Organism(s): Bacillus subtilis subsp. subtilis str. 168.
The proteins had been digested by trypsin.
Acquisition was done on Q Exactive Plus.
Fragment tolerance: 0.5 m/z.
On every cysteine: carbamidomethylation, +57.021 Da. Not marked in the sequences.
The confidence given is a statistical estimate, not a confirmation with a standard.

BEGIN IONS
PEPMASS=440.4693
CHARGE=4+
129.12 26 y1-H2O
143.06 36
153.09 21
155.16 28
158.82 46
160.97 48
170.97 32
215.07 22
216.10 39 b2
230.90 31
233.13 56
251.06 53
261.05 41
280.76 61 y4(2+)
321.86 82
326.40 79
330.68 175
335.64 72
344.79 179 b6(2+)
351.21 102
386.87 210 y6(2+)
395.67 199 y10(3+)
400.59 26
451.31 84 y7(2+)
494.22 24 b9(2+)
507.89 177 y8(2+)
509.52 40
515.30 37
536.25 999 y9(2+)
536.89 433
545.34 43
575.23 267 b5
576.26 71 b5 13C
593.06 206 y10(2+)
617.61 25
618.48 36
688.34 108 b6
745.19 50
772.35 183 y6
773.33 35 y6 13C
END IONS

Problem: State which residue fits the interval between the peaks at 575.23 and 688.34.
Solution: That is a gap of 113.11, so it matches leucine or isoleucine (L/I) (residue mass 113.08).

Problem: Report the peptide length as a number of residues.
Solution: Number of residues: 15.

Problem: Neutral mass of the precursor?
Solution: First m/z − 1.00728, then × 4: 1757.848 Da.

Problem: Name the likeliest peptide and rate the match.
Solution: SKTEELGIEPDFHEK
Chance of being right: 99%

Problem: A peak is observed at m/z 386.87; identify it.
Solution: The ion observed at m/z 386.87 is y6(2+). It represents the last 6 residues (PDFHEK), charge 2+.